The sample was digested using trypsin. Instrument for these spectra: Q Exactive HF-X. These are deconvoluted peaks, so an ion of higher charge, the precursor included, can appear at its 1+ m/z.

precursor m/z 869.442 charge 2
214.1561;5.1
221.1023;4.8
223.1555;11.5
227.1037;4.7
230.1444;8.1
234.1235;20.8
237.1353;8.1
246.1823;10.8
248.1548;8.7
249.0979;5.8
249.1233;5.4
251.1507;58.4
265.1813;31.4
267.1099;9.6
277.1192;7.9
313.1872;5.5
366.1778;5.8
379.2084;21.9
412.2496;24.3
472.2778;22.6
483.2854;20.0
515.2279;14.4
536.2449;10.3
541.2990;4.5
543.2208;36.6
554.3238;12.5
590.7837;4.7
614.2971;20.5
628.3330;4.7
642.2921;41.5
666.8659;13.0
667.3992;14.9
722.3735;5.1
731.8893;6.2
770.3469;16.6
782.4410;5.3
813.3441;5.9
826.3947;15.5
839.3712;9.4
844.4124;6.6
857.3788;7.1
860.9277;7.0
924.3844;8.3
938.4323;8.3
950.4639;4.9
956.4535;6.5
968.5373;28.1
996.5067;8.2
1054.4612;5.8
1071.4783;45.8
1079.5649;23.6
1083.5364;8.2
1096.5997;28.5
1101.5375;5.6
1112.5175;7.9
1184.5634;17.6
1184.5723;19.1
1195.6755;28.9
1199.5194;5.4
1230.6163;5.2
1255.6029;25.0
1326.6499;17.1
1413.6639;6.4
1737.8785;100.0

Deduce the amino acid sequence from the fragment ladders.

The neutral mass calculated from the precursor m/z 869.442 and charge 2+ is 1736.869 Da.

Beginning at water plus a proton (19.018), read the y ions from the C-terminus:
y(n) 265.1813: +246.1635 = an unread stretch
y(n) 412.2496: +147.0683 = F
y(n) 483.2854: +71.0358 = A
y(n) 554.3238: +71.0384 = A
y(n) 667.3992: +113.0754 = L/I
y(n) 782.4410: +115.0418 = D
y(n) 968.5373: +186.0963 = a mass that would fit W, or S + V
y(n) 1096.5997: +128.0624 = Q
y(n) 1195.6755: +99.0758 = V
Remaining mass between the last y ion and MH+: 542.20 = an unread stretch

Starting from a proton (1.007), the b series reads from the N-terminus:
b2 277.1192: +276.1119 = a mass that would fit E + F
b4 543.2208: +266.1016 = a mass that would fit E + H
b5 642.2921: +99.0713 = V
b6 770.3469: +128.0548 = Q
b7 857.3788: +87.0319 = S
b8 956.4535: +99.0747 = V
b9 1071.4783: +115.0248 = D
b10 1184.5634: +113.0851 = L/I
b11 1255.6029: +71.0395 = A
b12 1326.6499: +71.0470 = A
From the last b ion up to MH+ less water: 393.22 = an unread stretch

These singly charged ions give only part of the sequence: <gap 276.1119><gap 266.1016>VQSVDLAAF<gap 246.1635>. Each L may be isoleucine.

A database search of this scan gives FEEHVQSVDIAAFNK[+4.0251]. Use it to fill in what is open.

Gap 276.1119 -> FE (276.111)
Gap 266.1016 -> EH (266.102)
Gap 246.1635 -> NK[+4.0251] (246.163)
Its calculated mass is 1736.867 Da, and the precursor gives 1736.869.

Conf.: 0.99
Peak annotations: 1737.8785 = p; 1071.4783 = b9; 642.2921 = b5; 543.2208 = b4; 265.1813 = y2; 1195.6755 = y11; 1096.5997 = y10; 968.5373 = y9; 1255.6029 = b11; 412.2496 = y3; 1079.5649 = y10-17; 614.2971 = a5; 483.2854 = y4; 1184.5634 = b10; 1326.6499 = b12; 770.3469 = b6; 667.3992 = y6; 515.2279 = a4; 666.8659 = y12^2+; 554.3238 = y5; 536.2449 = b9^2+; 267.1099 = EH internal; 839.3712 = b7-18; 248.1548 = y2-17; 938.4323 = b8-18; 237.1353 = HV internal; 277.1192 = b2; 857.3788 = b7; 860.9277 = p-17^2+; 956.4535 = b8; 249.0979 = EH-18 internal; 1054.4612 = b9-17; 366.1778 = EHV internal; 249.1233 = a2; 782.4410 = y7; 722.3735 = y13-18^2+